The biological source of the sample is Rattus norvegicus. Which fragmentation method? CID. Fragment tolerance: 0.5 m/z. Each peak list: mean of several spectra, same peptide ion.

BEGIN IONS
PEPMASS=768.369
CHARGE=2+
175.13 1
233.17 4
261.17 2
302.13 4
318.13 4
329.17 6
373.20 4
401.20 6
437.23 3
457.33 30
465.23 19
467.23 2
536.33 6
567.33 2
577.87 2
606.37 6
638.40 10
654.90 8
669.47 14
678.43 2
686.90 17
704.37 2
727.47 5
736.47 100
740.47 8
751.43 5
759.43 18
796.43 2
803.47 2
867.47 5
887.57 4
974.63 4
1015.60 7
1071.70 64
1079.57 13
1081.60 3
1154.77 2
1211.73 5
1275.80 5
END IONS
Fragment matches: 175.13 -> y1; 329.17 -> y3; 457.33 -> y4; 669.47 -> y6; 740.47 -> y7; 887.57 -> y8; 974.63 -> y9; 1071.70 -> y10; 536.33 -> y10^2; 1275.80 -> y12; 638.40 -> y12^2; 686.90 -> y13^2; 261.17 -> b2; 318.13 -> b3; 465.23 -> b4; 796.43 -> b7; 867.47 -> b8; 1079.57 -> b10; 233.17 -> a2; 437.23 -> a4; 759.43 -> parent-H2O^2
Best candidate: YPGM(ox)PSFAPDKPGR
Confidence: secure
Modified residues: oxidation on M4
Formula: C69H102N18O20S
Share of listed intensity explained: 59%
Source protein: Serum paraoxonase/lactonase 3 (Pon3, Q68FP2)
Location: 71-84
Protein's organism: Rattus norvegicus
Order taken from the database: P9-D10, P12-G13